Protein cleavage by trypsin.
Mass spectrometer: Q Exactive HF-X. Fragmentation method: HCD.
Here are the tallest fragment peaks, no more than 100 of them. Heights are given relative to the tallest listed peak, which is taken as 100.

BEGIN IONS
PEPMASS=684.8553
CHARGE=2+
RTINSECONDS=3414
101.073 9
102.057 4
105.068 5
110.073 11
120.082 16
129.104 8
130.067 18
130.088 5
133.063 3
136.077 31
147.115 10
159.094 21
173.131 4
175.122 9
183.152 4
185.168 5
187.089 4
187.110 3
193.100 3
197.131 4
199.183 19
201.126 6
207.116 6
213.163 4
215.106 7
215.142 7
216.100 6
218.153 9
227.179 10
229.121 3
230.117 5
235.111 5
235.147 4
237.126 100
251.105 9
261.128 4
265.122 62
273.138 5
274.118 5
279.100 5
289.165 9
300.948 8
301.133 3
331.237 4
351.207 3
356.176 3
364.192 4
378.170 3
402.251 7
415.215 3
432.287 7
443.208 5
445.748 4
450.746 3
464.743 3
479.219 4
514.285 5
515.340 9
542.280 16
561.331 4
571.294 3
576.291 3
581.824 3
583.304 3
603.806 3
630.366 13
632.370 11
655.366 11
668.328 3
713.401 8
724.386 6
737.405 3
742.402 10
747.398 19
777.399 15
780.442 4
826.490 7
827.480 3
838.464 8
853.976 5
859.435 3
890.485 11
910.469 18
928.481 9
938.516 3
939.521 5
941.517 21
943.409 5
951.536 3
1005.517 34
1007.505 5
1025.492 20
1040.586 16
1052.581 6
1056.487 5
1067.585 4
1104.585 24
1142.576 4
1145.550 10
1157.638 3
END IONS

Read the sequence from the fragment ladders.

Given a precursor m/z of 684.8553 and a charge of 2+, the neutral mass equals 1367.696 Da.

y-ion series, C-terminus onward, starting at 19.018 (water plus a proton):
y1 175.122: +156.104 = R
y2 289.165: +114.043 = N
y3 402.251: +113.086 = L/I
y4 515.340: +113.089 = L/I
y5 630.366: +115.026 = D
y6 777.399: +147.033 = M(+15.99)
y7 890.485: +113.086 = L/I
y8 1005.517: +115.032 = D
y9 1104.585: +99.068 = V
From the last y ion to the whole peptide (MH+): 264.12 = a mass that would fit T + Y

b ions read from the N-terminal end; the starting point is a proton (1.007):
b2 265.122: +264.115 = a mass that would fit T + Y
b3 364.192: +99.070 = V
b4 479.219: +115.027 = D

These steps get as far as [264.115 Da]VDLM[+15.9949]DLLNR, leaving the gaps open. L = Leu or Ile.

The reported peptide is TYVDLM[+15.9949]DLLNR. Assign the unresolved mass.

Gap 264.115 -> TY (264.111)
Calculated mass 1367.676 Da; observed 1367.696 Da.

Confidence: firm
Annotation:
ion	m/z
y1	175.122
y2	289.165
y3	402.251
y4	515.340
y5	630.366
y6	777.399
y7	890.485
y7(2+)	445.748
y8	1005.517
y9	1104.585
b2	265.122
b3	364.192
b4	479.219
y6-64	713.401
y7-64	826.490
y8-64	941.517
y9-64	1040.586
a2	237.126
internal-YVD	378.170
imm. Y	136.077